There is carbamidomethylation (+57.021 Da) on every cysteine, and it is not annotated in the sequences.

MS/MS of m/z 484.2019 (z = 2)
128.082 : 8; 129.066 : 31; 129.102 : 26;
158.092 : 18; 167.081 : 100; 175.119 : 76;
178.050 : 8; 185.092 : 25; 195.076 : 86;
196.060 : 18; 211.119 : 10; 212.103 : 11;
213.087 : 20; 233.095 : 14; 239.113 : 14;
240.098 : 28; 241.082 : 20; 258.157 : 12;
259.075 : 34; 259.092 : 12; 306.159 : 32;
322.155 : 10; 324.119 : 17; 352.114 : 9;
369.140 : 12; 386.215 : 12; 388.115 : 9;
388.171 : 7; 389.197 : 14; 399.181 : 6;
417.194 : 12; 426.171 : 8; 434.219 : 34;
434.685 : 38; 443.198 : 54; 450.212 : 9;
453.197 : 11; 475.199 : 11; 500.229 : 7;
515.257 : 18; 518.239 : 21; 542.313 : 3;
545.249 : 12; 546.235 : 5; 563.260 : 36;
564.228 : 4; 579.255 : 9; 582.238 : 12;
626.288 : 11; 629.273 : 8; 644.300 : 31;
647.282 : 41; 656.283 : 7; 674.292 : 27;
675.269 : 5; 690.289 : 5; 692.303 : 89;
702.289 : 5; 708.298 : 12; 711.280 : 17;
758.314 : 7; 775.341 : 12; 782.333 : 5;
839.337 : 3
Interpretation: QQEEM(+15.99)MR
Probability: 0.60
Also possible: QQEEMM(+15.99)R (0.40)
Positional isomers that this scan does not fully resolve.
Measured neutral mass: 966.389 Da
Assigned peaks for the leading candidate: y1-NH3 (158.092), y1 (175.119), b2-H2O (239.113), b2-NH3 (240.098), y2 (306.159), b3-NH3 (369.140), y3-CH4SO (389.197), y3 (453.197), p-H2O 2+ (475.199), y4-CH4SO (518.239), y4-H2O (564.228), y4 (582.238), y5-CH4SO (647.282), y5 (711.280), y6-CH4SO (775.341), y6 (839.337)

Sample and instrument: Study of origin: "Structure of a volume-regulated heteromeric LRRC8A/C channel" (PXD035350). Species listed for the study: Homo sapiens and Mus musculus. Peptides were generated by digestion with trypsin. The instrument used was Orbitrap Exploris 480.